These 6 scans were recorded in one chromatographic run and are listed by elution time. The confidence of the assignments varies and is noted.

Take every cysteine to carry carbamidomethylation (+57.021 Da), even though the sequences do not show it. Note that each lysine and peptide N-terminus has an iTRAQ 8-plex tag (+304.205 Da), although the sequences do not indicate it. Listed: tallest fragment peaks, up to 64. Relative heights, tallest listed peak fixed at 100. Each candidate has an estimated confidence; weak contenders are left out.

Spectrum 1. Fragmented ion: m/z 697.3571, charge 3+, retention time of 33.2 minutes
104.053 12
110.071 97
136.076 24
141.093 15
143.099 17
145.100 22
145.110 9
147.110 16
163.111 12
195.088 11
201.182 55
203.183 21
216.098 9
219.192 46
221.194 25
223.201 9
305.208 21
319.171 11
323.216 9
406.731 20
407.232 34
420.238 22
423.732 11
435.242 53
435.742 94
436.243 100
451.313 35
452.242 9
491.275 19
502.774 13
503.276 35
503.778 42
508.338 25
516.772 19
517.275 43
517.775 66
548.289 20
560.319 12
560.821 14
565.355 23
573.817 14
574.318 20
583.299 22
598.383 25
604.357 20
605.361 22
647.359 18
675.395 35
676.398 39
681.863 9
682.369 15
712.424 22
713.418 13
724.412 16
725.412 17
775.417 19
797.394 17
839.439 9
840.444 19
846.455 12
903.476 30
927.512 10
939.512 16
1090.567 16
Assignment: ENVQAGMESQFNK [90%]
Error: -10.9 ppm
Cleavages seen: 9 of 12
Ions assigned:
104.053 12 imm(M)
110.071 97 n/a
136.076 24 n/a
141.093 15 n/a
143.099 17 n/a
145.100 22 n/a
145.110 9 n/a
147.110 16 n/a
163.111 12 n/a
195.088 11 n/a
201.182 55 n/a
203.183 21 n/a
216.098 9 n/a
219.192 46 n/a
221.194 25 n/a
223.201 9 n/a
305.208 21 intact tag
319.171 11 n/a
323.216 9 n/a
406.731 20 n/a
407.232 34 n/a
420.238 22 n/a
423.732 11 n/a
435.242 53 n/a
435.742 94 n/a
436.243 100 n/a
451.313 35 y1
452.242 9 n/a
491.275 19 n/a
502.774 13 n/a
503.276 35 n/a
503.778 42 n/a
508.338 25 n/a
516.772 19 n/a
517.275 43 n/a
517.775 66 n/a
548.289 20 b2
560.319 12 n/a
560.821 14 n/a
565.355 23 y2
573.817 14 n/a
574.318 20 n/a
583.299 22 n/a
598.383 25 n/a
604.357 20 n/a
605.361 22 n/a
647.359 18 b3
675.395 35 n/a
676.398 39 n/a
681.863 9 n/a
682.369 15 n/a
712.424 22 y3
713.418 13 n/a
724.412 16 n/a
725.412 17 n/a
775.417 19 b4
797.394 17 n/a
839.439 9 n/a
840.444 19 n/a
846.455 12 b5
903.476 30 b6
927.512 10 y5
939.512 16 n/a
1090.567 16 n/a

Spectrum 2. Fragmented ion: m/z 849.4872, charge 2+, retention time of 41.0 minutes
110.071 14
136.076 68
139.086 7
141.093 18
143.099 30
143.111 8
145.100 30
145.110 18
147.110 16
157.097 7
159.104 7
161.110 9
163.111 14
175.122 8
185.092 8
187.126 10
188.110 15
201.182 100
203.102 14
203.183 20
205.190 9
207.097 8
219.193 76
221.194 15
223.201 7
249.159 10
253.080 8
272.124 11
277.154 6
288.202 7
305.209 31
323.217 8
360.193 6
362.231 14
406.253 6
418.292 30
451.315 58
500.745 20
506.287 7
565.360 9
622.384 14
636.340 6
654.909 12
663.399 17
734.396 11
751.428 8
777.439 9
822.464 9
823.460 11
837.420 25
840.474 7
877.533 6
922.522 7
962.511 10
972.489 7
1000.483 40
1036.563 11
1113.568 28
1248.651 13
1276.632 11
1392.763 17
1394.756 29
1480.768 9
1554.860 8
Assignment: GSGIDDLLGNK via the M+1 peak [90%]
Cleavages seen: 7 of 10
Ions assigned:
110.071 14 n/a
136.076 68 n/a
139.086 7 n/a
141.093 18 n/a
143.099 30 n/a
143.111 8 n/a
145.100 30 n/a
145.110 18 n/a
147.110 16 n/a
157.097 7 n/a
159.104 7 n/a
161.110 9 n/a
163.111 14 n/a
175.122 8 n/a
185.092 8 n/a
187.126 10 n/a
188.110 15 n/a
201.182 100 n/a
203.102 14 n/a
203.183 20 n/a
205.190 9 n/a
207.097 8 n/a
219.193 76 n/a
221.194 15 n/a
223.201 7 n/a
249.159 10 n/a
253.080 8 n/a
272.124 11 n/a
277.154 6 n/a
288.202 7 n/a
305.209 31 n/a
323.217 8 n/a
360.193 6 n/a
362.231 14 b1
406.253 6 n/a
418.292 30 n/a
451.315 58 y1
500.745 20 n/a
506.287 7 b3
565.360 9 y2
622.384 14 y3
636.340 6 n/a
654.909 12 n/a
663.399 17 n/a
734.396 11 b5
751.428 8 n/a
777.439 9 n/a
822.464 9 n/a
823.460 11 n/a
837.420 25 n/a
840.474 7 p-NH3^2+
877.533 6 n/a
922.522 7 n/a
962.511 10 b7
972.489 7 n/a
1000.483 40 n/a
1036.563 11 n/a
1113.568 28 n/a
1248.651 13 n/a
1276.632 11 n/a
1392.763 17 n/a
1394.756 29 n/a
1480.768 9 n/a
1554.860 8 n/a

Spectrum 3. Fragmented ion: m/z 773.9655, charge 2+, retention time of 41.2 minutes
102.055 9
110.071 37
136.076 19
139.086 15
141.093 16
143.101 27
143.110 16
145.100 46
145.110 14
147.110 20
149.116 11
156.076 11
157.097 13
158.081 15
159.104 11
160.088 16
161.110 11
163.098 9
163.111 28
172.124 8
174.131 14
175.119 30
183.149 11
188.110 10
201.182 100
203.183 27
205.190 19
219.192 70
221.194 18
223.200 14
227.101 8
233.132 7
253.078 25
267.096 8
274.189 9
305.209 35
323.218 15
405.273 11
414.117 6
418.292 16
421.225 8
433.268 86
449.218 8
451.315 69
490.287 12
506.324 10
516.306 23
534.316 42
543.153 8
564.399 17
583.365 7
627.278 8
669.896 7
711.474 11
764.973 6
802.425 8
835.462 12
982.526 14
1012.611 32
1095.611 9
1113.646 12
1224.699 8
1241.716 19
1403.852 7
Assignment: QTPGFFIK via the M+1 peak [98%]
Cleavages seen: 5 of 7
Ions assigned:
102.055 9 n/a
110.071 37 n/a
136.076 19 n/a
139.086 15 n/a
141.093 16 n/a
143.101 27 n/a
143.110 16 n/a
145.100 46 n/a
145.110 14 n/a
147.110 20 n/a
149.116 11 n/a
156.076 11 n/a
157.097 13 n/a
158.081 15 n/a
159.104 11 n/a
160.088 16 n/a
161.110 11 n/a
163.098 9 n/a
163.111 28 n/a
172.124 8 n/a
174.131 14 n/a
175.119 30 n/a
183.149 11 n/a
188.110 10 n/a
201.182 100 n/a
203.183 27 n/a
205.190 19 n/a
219.192 70 n/a
221.194 18 n/a
223.200 14 n/a
227.101 8 n/a
233.132 7 n/a
253.078 25 n/a
267.096 8 n/a
274.189 9 n/a
305.209 35 intact tag
323.218 15 n/a
405.273 11 a1
414.117 6 n/a
418.292 16 n/a
421.225 8 n/a
433.268 86 b1
449.218 8 PGFF internal
451.315 69 y1
490.287 12 n/a
506.324 10 a2
516.306 23 b2-H2O
534.316 42 b2
543.153 8 n/a
564.399 17 y2
583.365 7 n/a
627.278 8 n/a
669.896 7 n/a
711.474 11 y3
764.973 6 n/a
802.425 8 n/a
835.462 12 b5
982.526 14 b6
1012.611 32 y6
1095.611 9 b7
1113.646 12 y7
1224.699 8 n/a
1241.716 19 n/a
1403.852 7 n/a

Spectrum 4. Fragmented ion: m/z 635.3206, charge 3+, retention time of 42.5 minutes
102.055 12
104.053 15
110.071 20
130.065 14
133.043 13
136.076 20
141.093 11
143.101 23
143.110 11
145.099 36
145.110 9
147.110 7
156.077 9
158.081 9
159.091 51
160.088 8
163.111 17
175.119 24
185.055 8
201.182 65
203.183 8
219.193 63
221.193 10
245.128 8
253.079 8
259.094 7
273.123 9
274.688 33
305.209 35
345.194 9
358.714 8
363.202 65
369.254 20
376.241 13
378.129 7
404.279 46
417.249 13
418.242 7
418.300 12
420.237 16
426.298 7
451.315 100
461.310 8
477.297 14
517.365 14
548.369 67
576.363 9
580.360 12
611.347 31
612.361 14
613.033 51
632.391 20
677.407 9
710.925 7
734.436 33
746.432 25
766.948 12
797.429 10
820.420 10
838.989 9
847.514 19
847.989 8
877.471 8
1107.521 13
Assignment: VLDNMN[+0.9840]DWCK [90%]
Error: -1.6 ppm
Cleavages seen: 8 of 9
Ions assigned:
102.055 12 n/a
104.053 15 imm(M)
110.071 20 n/a
130.065 14 n/a
133.043 13 imm(C(cam))
136.076 20 n/a
141.093 11 n/a
143.101 23 n/a
143.110 11 n/a
145.099 36 n/a
145.110 9 n/a
147.110 7 n/a
156.077 9 n/a
158.081 9 n/a
159.091 51 imm(W)
160.088 8 n/a
163.111 17 n/a
175.119 24 n/a
185.055 8 n/a
201.182 65 n/a
203.183 8 n/a
219.193 63 n/a
221.193 10 n/a
245.128 8 n/a
253.079 8 n/a
259.094 7 n/a
273.123 9 n/a
274.688 33 n/a
305.209 35 intact tag
345.194 9 n/a
358.714 8 n/a
363.202 65 n/a
369.254 20 n/a
376.241 13 n/a
378.129 7 n/a
404.279 46 b1
417.249 13 n/a
418.242 7 n/a
418.300 12 n/a
420.237 16 n/a
426.298 7 n/a
451.315 100 y1
461.310 8 n/a
477.297 14 n/a
517.365 14 b2
548.369 67 n/a
576.363 9 n/a
580.360 12 n/a
611.347 31 y2
612.361 14 n/a
613.033 51 n/a
632.391 20 b3
677.407 9 n/a
710.925 7 n/a
734.436 33 n/a
746.432 25 b4
766.948 12 n/a
797.429 10 y3
820.420 10 n/a
838.989 9 n/a
847.514 19 n/a
847.989 8 n/a
877.471 8 b5
1107.521 13 b7

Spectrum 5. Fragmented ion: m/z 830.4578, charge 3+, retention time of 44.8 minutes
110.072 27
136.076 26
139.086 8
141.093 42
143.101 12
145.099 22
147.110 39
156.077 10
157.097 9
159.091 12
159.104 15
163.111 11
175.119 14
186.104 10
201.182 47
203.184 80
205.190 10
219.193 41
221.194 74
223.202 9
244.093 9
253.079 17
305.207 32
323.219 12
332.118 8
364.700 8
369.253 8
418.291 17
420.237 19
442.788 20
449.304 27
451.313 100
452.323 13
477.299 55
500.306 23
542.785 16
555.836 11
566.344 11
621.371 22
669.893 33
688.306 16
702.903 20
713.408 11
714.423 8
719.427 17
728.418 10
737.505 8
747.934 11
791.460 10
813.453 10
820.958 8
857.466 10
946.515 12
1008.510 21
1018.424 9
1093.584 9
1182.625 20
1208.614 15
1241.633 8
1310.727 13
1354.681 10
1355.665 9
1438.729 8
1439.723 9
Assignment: TSPNGHCVSKSAGLRGPR [25%] / QSHALENLNQEIDQLK via the M+1 peak [5%]
Another sequence also explains some of the peaks.
Ions assigned for the first candidate:
110.072 27 imm(H)
136.076 26 n/a
139.086 8 n/a
141.093 42 n/a
143.101 12 n/a
145.099 22 n/a
147.110 39 n/a
156.077 10 n/a
157.097 9 n/a
159.091 12 n/a
159.104 15 n/a
163.111 11 n/a
175.119 14 y1
186.104 10 n/a
201.182 47 n/a
203.184 80 n/a
205.190 10 n/a
219.193 41 n/a
221.194 74 n/a
223.202 9 n/a
244.093 9 n/a
253.079 17 n/a
305.207 32 n/a
323.219 12 n/a
332.118 8 n/a
364.700 8 n/a
369.253 8 n/a
418.291 17 n/a
420.237 19 n/a
442.788 20 n/a
449.304 27 n/a
451.313 100 n/a
452.323 13 n/a
477.299 55 n/a
500.306 23 n/a
542.785 16 n/a
555.836 11 n/a
566.344 11 n/a
621.371 22 n/a
669.893 33 n/a
688.306 16 n/a
702.903 20 n/a
713.408 11 n/a
714.423 8 n/a
719.427 17 n/a
728.418 10 n/a
737.505 8 n/a
747.934 11 n/a
791.460 10 n/a
813.453 10 y8
820.958 8 n/a
857.466 10 n/a
946.515 12 b13^2+
1008.510 21 n/a
1018.424 9 n/a
1093.584 9 n/a
1182.625 20 n/a
1208.614 15 n/a
1241.633 8 n/a
1310.727 13 n/a
1354.681 10 n/a
1355.665 9 n/a
1438.729 8 n/a
1439.723 9 n/a

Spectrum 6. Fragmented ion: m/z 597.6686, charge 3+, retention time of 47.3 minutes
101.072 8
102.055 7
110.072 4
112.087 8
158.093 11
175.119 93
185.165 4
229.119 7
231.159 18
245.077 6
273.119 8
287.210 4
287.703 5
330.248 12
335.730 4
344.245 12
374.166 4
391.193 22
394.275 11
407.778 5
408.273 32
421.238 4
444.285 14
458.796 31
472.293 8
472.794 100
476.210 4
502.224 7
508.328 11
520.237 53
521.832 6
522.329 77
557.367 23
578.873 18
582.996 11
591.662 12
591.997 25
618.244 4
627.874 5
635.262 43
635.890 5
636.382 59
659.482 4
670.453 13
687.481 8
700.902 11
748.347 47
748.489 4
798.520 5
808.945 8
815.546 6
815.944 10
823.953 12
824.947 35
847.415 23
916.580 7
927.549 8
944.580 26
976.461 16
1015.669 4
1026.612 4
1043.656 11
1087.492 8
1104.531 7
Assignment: RILQGFQ[-17.0265]RQSDR [20%] / RILQGFQRQ[-17.0265]SDR [20%]
The fragments leave the site open.
Ions assigned for the first candidate:
101.072 8 imm(Q)
102.055 7 n/a
110.072 4 n/a
112.087 8 imm(R-NH3)
158.093 11 y1-NH3
175.119 93 y1
185.165 4 n/a
229.119 7 n/a
231.159 18 b1^2+
245.077 6 n/a
273.119 8 y2-NH3
287.210 4 n/a
287.703 5 b2^2+
330.248 12 n/a
335.730 4 b3-NH3^2+
344.245 12 b3^2+
374.166 4 n/a
391.193 22 n/a
394.275 11 n/a
407.778 5 n/a
408.273 32 b4^2+
421.238 4 n/a
444.285 14 n/a
458.796 31 n/a
472.293 8 n/a
472.794 100 n/a
476.210 4 n/a
502.224 7 n/a
508.328 11 n/a
520.237 53 n/a
521.832 6 n/a
522.329 77 n/a
557.367 23 b2-NH3
578.873 18 n/a
582.996 11 n/a
591.662 12 p-H2O^3+
591.997 25 p-NH3^3+
618.244 4 n/a
627.874 5 n/a
635.262 43 n/a
635.890 5 n/a
636.382 59 n/a
659.482 4 a3
670.453 13 b3-NH3
687.481 8 b3
700.902 11 n/a
748.347 47 n/a
748.489 4 n/a
798.520 5 b4-NH3
808.945 8 b11^2+
815.546 6 b4
815.944 10 n/a
823.953 12 n/a
824.947 35 n/a
847.415 23 n/a
916.580 7 n/a
927.549 8 n/a
944.580 26 n/a
976.461 16 y8
1015.669 4 n/a
1026.612 4 n/a
1043.656 11 n/a
1087.492 8 y9-NH3
1104.531 7 y9

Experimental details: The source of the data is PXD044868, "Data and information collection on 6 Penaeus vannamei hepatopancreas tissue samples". The sample is from Penaeus vannamei. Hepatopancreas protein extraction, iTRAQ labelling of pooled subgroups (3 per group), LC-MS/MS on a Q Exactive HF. The digestion used trypsin. The peptides were measured on Q Exactive HF.